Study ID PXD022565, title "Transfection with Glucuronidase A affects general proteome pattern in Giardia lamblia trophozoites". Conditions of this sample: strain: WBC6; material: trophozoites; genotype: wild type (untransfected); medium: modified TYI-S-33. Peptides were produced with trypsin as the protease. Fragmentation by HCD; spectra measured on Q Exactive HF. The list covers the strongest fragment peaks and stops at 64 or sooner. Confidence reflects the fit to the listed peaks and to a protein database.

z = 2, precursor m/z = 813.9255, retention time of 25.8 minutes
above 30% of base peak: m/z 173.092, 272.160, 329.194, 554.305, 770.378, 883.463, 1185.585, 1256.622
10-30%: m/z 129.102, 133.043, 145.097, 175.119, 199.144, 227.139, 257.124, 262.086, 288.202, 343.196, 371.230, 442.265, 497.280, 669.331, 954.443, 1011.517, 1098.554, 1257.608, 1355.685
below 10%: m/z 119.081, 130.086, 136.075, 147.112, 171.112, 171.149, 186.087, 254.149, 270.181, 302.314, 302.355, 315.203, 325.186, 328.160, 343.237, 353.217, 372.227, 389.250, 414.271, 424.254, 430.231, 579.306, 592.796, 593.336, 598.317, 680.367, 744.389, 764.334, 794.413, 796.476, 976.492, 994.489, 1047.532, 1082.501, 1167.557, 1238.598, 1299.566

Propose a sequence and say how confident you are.
TAVVASSQITDGPAPGR
Match confidence: 99%

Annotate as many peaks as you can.
y1+ 175.119, y3+ 329.194, y5+ 497.280, y6+ 554.305, y7+ 669.331, y8+ 770.378, y9+ 883.463, y10+ 1011.517, y11+ 1098.554, y12+ 1185.585, y13+ 1256.622, y14+ 1355.685, b2+ 173.092, b3+ 272.160, b4+ 371.230, b5+ 442.265, b8+ 744.389, y10-NH3+ 994.489, b3-H2O+ 254.149, b4-H2O+ 353.217, b5-H2O+ 424.254, b7-H2O+ 598.317, a2+ 145.097, a4+ 343.237, a5+ 414.271, internal AV 171.112, internal VV-CO 171.149, internal VV 199.144, internal AVV 270.181, internal QIT-H2O 325.186, internal QIT 343.196, internal SQIT 430.231